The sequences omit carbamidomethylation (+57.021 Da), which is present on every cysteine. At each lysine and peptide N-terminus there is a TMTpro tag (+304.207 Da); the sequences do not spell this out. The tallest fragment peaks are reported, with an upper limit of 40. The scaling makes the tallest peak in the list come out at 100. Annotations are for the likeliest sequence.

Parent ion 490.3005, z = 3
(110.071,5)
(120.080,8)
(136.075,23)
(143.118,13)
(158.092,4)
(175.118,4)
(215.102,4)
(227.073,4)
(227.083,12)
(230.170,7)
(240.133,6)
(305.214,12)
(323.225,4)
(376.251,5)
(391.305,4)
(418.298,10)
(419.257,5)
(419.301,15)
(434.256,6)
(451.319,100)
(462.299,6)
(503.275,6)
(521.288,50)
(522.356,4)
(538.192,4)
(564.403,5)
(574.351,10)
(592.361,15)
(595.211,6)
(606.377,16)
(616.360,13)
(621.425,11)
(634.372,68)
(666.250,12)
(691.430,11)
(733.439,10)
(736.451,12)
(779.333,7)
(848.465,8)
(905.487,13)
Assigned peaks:
451.319,y1 +K
564.403,y2 +I
621.425,y3 +G
736.451,y4 +D
434.256,b1 +E
521.288,b2 +S
634.372,b3 +L
733.439,b4 +V
848.465,b5 +D
905.487,b6 +G
503.275,b2-H2O
616.360,b3-H2O
606.377,a3
215.102,int VD
305.214,intact tag
Proposed peptides:
1. ESLVDGIK (99%)
Modified residues: only the fixed ones | Calculated monoisotopic mass: 1467.8794 Da | Mass error: +0.2 ppm | Explained intensity: 63% | Bonds covered: 7 of 7 | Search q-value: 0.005 | Measured neutral mass: 1467.880 Da

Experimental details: The digestion used trypsin. Data were collected on Orbitrap Exploris 480. Multiply charged fragments may be listed at their singly charged m/z, since the data were charge-deconvoluted.